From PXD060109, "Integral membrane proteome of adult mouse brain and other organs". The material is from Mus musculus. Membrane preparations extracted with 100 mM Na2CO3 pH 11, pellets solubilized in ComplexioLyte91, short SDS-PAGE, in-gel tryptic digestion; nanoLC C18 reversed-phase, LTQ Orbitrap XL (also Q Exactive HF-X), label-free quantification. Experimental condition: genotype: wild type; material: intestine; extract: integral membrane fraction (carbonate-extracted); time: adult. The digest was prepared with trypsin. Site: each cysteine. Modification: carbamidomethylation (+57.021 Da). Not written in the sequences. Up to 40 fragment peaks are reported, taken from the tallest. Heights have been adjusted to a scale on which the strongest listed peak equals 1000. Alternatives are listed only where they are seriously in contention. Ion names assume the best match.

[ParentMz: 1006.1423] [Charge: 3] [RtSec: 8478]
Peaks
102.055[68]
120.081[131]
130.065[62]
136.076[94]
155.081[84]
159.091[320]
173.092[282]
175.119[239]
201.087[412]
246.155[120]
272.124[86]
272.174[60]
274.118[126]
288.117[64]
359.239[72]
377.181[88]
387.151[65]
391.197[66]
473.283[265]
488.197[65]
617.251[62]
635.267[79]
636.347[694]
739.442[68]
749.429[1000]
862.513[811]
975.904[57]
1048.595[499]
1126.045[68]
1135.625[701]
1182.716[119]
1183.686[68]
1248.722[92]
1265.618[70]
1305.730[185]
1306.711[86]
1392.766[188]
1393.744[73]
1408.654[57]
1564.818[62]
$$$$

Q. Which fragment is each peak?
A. y_1 +R = 175.119 | y_2 +A = 246.155 | y_3 +L = 359.239 | y_4 +N = 473.283 | y_5 +Y = 636.347 | y_6 +L = 749.429 | y_7 +I = 862.513 | y_8 +W = 1048.595 | y_9 +S = 1135.625 | y_10 +L = 1248.722 | y_11 +G = 1305.730 | y_12 +S = 1392.766 | b_2 +AE = 201.087 | b_3 +A = 272.124 | b_4 +D = 387.151 | b_5 +T = 488.197 | b_6 +F = 635.267 | b_6-H2O = 617.251 | b_19-H2O++ = 975.904 | a_2 = 173.092 | int(SW) = 274.118 | int(ADT) = 288.117 | int(LYN) = 391.197 | immonium E = 102.055 | immonium F = 120.081 | immonium Y = 136.076 | immonium W = 159.091

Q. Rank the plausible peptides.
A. AEADTFMFEGHDTTASGLSWILYNLAR
Confidence in the match: secure, 99%
Other candidates: none close

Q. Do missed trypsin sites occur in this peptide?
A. Zero missed sites.

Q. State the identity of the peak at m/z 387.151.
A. The peak at m/z 387.151 is assigned to b_4, which represents the first 4 residues (AEAD), charge 1+.

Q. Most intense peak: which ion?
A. m/z 749.429 is y_6: the last 6 residues (LYNLAR), charge 1+.

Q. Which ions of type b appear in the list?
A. b2, b3, b4, b5 and b6.